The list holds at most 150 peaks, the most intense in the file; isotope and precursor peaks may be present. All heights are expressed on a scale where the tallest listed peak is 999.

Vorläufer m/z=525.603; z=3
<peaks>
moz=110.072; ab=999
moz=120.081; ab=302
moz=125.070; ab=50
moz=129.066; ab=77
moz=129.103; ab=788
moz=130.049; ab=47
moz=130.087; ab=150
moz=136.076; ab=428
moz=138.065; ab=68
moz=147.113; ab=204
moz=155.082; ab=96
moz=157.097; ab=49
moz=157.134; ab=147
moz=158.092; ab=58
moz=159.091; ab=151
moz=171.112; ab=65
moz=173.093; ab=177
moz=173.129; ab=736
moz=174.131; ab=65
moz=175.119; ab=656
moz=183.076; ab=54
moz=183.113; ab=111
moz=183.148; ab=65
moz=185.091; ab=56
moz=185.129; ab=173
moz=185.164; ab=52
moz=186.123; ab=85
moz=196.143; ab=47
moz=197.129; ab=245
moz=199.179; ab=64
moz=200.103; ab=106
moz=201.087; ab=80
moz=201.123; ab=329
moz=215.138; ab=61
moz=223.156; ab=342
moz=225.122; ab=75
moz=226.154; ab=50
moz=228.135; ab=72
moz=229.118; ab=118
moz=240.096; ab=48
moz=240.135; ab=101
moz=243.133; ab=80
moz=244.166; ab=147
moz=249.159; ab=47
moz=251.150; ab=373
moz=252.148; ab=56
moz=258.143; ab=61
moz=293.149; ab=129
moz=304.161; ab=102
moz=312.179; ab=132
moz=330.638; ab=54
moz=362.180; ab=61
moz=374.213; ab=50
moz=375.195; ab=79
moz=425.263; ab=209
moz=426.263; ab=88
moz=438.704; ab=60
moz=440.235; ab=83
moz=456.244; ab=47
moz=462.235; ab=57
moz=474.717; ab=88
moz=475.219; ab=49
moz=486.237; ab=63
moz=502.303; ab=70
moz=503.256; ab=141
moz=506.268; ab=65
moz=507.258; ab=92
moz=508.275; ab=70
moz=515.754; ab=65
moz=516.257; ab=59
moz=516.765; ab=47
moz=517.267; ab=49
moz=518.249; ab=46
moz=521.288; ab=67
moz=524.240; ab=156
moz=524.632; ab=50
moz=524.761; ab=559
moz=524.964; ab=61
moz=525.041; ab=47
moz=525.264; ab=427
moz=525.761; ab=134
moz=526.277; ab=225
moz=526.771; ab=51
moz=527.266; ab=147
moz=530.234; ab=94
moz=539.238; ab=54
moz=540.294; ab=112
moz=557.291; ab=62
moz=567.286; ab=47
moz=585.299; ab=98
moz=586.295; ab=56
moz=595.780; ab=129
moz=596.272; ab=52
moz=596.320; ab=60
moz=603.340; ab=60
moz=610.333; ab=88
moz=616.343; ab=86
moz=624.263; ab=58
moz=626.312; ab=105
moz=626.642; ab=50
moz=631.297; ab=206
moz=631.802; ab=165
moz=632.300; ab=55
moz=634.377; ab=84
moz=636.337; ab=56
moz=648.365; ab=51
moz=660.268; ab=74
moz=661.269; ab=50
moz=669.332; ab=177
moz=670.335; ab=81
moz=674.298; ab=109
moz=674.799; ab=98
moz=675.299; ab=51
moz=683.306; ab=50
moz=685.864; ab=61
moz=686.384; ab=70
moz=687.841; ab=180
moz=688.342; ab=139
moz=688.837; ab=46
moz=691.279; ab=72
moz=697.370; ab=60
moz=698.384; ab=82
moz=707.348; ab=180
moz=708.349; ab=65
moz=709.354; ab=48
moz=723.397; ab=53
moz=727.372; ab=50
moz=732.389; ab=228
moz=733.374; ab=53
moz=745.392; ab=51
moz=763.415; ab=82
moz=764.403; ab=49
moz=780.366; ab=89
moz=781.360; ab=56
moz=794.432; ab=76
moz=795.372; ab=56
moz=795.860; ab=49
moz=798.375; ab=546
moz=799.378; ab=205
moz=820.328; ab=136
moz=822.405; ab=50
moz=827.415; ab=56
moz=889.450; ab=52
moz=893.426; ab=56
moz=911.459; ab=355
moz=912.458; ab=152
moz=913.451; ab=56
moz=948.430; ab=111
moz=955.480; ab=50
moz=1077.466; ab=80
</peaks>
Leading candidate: SLLALEKEEEEER [confident]
Chemical formula: C66H111N17O27; Monoisotopic mass: 1573.7835 Da; Share of listed intensity explained: 19%; Cleavages seen: 9 of 12; Precursor neutral mass: 1573.787 Da
Peak assignments:
173.13: a(2)
175.12: y(1)
201.12: b(2)
631.30: y(10)^2
687.84: y(11)^2
631.80: y(10)^2 isotope
688.34: y(11)^2 isotope
820.33: y(6)
595.78: y(9)^2
183.11: b(2)-H2O
948.43: y(7)
304.16: y(2)
530.23: y(8)-H2O^2
474.72: y(7)^2
1077.47: y(8)
691.28: y(5)
174.13: a(2) isotope
158.09: y(1)-NH3
632.30: y(10)^2 2nd isotope
539.24: y(8)^2
475.22: y(7)^2 isotope

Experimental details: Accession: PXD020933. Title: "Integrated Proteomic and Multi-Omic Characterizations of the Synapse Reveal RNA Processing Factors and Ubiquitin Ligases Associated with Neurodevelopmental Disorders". The study covers Homo sapiens and Mus musculus. Experimental condition: strain: hiPSC-derived induced neurons; material: induced neurons; time: 3 weeks; extract: postsynaptic density fraction. The digest was prepared with trypsin. Mass spectrometer Q Exactive, fragmentation HCD.